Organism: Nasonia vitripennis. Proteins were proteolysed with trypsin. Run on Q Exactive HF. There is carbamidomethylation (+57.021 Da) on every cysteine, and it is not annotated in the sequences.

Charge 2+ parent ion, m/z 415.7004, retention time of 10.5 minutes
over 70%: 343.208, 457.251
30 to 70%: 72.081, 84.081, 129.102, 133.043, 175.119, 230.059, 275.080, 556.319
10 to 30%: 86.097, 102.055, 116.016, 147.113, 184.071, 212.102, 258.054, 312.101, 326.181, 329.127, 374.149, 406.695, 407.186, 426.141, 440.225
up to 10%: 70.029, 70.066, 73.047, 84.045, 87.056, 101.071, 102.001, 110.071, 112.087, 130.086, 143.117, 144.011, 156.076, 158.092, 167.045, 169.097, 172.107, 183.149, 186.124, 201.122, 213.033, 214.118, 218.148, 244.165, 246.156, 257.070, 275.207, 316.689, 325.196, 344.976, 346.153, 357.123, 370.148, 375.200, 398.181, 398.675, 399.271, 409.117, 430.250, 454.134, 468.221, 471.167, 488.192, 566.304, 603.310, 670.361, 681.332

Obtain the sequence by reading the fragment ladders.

At charge 2+, a precursor m/z of 415.7004 gives a neutral mass of 829.386 Da.

y series, C-terminal end first, starting from the mass of water plus a proton (19.018):
y1 175.119: +156.101 = R
y2 246.156: +71.037 = A
y3 343.208: +97.052 = P
y4 457.251: +114.043 = N
y5 556.319: +99.068 = V
y6 670.361: +114.042 = N
Remainder from the last y ion to MH+: 160.03 = C(+57.02)

b series, read from the N-terminus, starting from a proton (1.007):
b2 275.080: +274.073 = a gap (could be C(+57.02) + N, in either order)
b3 374.149: +99.069 = V
b4 488.192: +114.043 = N
Subtract the last b ion from the whole peptide (MH+, less water): 324.19 = an unread stretch

The sequence assigned to this spectrum is CNVNPAR, and its computed mass is 829.386 Da.

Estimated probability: 0.99
What each peak is: 70.066 (Imm-P) | 72.081 (Imm-V) | 87.056 (Imm-N) | 112.087 (Imm-R-NH3) | 133.043 (a1) | 158.092 (y1-NH3) | 169.097 (int PA) | 175.119 (y1) | 186.124 (int NV-CO) | 212.102 (int NP) | 214.118 (int NV) | 246.156 (y2) | 257.070 (b2-H2O) | 258.054 (b2-NH3) | 275.080 (b2) | 325.196 (y3-H2O) | 326.181 (y3-NH3) | 343.208 (y3) | 346.153 (a3) | 357.123 (b3-NH3) | 374.149 (b3) | 406.695 (precursor-H2O++) | 407.186 (precursor-NH3++) | 440.225 (y4-NH3) | 457.251 (y4) | 471.167 (b4-NH3) | 488.192 (b4) | 556.319 (y5) | 670.361 (y6)